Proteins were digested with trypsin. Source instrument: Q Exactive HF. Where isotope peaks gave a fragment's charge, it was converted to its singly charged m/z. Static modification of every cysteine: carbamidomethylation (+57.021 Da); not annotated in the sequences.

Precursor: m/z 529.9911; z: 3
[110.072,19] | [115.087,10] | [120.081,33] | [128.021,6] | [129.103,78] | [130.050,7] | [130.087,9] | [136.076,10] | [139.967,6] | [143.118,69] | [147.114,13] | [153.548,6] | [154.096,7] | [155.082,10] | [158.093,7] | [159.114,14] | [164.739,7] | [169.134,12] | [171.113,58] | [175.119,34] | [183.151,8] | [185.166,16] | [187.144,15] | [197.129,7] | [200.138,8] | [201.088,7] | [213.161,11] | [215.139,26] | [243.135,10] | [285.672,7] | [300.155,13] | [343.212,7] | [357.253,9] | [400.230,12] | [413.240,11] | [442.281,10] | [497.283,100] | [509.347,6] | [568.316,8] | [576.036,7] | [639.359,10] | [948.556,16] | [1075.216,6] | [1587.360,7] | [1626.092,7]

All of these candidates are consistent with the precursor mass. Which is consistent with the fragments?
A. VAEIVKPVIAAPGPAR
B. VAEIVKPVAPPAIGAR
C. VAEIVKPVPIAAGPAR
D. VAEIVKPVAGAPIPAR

A fits best. Tally of matched b and y ions: 10 for A, 5 for B, 7 for C and 6 for D.

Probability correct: 0.99
Fragment ions:
a2 143.12
int(PG) 155.08
y1-NH3 158.09
int(PV-CO) 169.13
b2 171.11
y1 175.12
int(IV-CO) 185.17
int(PV) 197.13
int(AE) 201.09
int(IV) 213.16
int(EI-CO) 215.14
int(EI) 243.14
b3 300.16
y3 343.21
y4 400.23
b4 413.24
y5 497.28
y6 568.32
y7 639.36
y10 948.56